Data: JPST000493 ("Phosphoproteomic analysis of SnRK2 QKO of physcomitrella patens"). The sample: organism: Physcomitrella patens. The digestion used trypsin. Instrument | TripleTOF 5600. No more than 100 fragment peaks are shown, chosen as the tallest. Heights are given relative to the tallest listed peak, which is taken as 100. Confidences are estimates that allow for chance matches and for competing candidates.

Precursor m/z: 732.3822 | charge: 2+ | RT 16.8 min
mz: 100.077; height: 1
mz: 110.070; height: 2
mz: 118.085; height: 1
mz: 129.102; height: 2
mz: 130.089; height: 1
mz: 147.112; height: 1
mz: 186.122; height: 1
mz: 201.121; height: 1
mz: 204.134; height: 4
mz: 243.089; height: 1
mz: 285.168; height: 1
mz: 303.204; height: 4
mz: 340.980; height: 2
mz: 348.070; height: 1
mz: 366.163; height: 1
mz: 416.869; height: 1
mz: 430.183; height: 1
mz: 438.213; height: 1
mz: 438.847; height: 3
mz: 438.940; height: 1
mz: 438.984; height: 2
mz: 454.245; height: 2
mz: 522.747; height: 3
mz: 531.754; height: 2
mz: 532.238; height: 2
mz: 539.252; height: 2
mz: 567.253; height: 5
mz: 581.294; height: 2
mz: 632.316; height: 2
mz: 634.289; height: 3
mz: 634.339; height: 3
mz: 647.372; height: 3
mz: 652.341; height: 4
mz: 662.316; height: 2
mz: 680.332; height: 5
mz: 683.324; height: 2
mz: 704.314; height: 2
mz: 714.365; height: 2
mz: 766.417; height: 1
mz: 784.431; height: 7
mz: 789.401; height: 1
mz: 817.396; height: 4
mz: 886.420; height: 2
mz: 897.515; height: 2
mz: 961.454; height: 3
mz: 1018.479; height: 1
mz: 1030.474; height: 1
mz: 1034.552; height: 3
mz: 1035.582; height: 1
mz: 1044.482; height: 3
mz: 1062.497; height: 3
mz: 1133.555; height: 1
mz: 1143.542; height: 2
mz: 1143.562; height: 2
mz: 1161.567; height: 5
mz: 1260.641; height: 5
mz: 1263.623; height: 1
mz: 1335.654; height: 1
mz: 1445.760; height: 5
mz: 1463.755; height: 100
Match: LSGGDHIHSGTVVGK (99%)
Mods: none | Monoisotopic mass: 1462.7528 Da | Intensity explained: 78% | Bond coverage: 9 of 14 | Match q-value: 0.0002 | Stretches of unproven order: L1-S2, G3-H6, S9-G10
Ions assigned: 147.112 is y1, 204.134 is y2, 303.204 is y3, 647.372 is y7, 784.431 is y8, 897.515 is y9, 1263.623 is y13, 632.316 is y13++, 201.121 is b2, 567.253 is b6, 680.332 is b7, 817.396 is b8, 961.454 is b10, 1062.497 is b11, 531.754 is b11++, 1161.567 is b12, 581.294 is b12++, 1260.641 is b13, 129.102 is y1-H2O, 130.089 is y1-NH3, 186.122 is y2-H2O, 766.417 is y8-H2O, 662.316 is b7-H2O, 886.420 is b9-H2O, 1044.482 is b11-H2O, 522.747 is b11-H2O++, 1143.562 is b12-H2O, 652.341 is a7, 789.401 is a8, 1463.755 is parent, 110.070 is Imm-H